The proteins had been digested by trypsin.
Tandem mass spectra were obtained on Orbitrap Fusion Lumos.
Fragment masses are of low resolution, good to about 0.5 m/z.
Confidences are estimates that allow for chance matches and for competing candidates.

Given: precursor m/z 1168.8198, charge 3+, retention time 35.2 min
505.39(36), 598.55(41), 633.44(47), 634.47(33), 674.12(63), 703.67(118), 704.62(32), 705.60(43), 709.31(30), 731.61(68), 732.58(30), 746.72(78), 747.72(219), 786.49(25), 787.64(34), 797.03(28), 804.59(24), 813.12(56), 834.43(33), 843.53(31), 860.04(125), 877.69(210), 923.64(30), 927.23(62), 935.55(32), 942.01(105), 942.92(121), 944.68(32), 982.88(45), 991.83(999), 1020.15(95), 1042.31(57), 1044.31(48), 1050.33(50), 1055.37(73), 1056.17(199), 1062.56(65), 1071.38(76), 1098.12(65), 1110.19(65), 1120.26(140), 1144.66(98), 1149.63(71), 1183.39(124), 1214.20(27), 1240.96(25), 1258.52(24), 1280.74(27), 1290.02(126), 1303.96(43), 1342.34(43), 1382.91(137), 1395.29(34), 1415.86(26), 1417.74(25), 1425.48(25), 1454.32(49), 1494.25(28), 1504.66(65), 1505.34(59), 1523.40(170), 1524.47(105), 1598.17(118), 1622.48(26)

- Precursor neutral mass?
  Neutral mass = 3 × (m/z − 1.00728) = 3503.438 Da.

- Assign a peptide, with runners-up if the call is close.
  [TMT6plex]-EDMAALEK[TMT6plex]DYEEVGADS[Phospho]ADGEDEGEEY
ID confidence: 95%

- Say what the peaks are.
  b11++	877.69
y8	927.23
b12++	942.01
b13++	991.83
b14++	1020.15
y9	1042.31
b18-H3PO4++	1183.39
y20++	1258.52
b19++	1290.02
b21++	1382.91
y12	1395.29
y14-H3PO4	1425.48
b23++	1504.66
y14	1523.40
y14 iso1	1524.47
y15	1622.48